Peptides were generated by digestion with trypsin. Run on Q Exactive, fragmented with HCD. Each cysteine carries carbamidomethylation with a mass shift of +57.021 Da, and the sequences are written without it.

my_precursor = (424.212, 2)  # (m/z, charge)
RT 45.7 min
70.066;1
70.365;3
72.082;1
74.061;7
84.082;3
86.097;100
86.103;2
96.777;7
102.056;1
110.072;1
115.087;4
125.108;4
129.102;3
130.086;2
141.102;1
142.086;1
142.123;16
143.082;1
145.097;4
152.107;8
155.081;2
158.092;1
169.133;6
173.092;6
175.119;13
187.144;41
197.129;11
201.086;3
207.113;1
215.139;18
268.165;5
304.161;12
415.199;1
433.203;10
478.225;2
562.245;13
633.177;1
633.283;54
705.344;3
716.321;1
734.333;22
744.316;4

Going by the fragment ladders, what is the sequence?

A precursor at m/z 424.212 with charge 2+ means a neutral mass of 846.409 Da.

y ladder as read from the C-terminus, with water plus a proton (19.018) as the base:
y1 175.119: +156.101 = R
y2 304.161: +129.042 = E
y3 433.203: +129.042 = E
y4 562.245: +129.042 = E
y5 633.283: +71.038 = A
y6 734.333: +101.050 = T
Subtract the last y ion from the whole peptide (MH+): 113.08 = L/I

So the match is LTAEEER, and its mass works out to 846.408 Da. The mass differences alone cannot distinguish L from I.

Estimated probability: 99%
Assignments:
86.097: imm L/I
633.283: y5
187.144: a2
734.333: y6
215.139: b2
562.245: y4
175.119: y1
304.161: y2
197.129: b2-H2O
433.203: y3
74.061: imm T
173.092: internal TA
268.165: b3-H2O
145.097: internal TA-CO
201.086: internal AE
155.081: internal TA-H2O
716.321: y6-H2O
158.092: y1-NH3
102.056: imm E